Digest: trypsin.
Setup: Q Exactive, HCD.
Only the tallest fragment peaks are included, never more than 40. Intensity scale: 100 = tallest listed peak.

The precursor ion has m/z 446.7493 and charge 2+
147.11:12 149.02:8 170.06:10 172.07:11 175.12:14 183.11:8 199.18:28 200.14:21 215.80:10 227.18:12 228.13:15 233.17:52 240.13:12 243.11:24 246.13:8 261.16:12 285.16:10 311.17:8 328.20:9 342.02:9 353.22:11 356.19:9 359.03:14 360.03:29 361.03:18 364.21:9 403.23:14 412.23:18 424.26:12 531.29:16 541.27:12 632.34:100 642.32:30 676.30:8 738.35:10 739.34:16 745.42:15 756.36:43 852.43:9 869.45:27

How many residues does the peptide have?
7 residues.

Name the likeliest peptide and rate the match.
FLTQVER
Match confidence: 0.99

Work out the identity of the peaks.
175.12 is y_1, 233.17 is a_2, 261.16 is b_2, 364.21 is y_6-H2O++, 403.23 is y_3, 531.29 is y_4, 632.34 is y_5, 745.42 is y_6
Further peaks fit a co-eluting peptide: AGNILLNTEGHAK [z=3] - 147.11 is y_1, 243.11 is b_3, 356.19 is b_4, 412.23 is y_4, 541.27 is y_5, 642.32 is y_6, 756.36 is y_7, 869.45 is y_8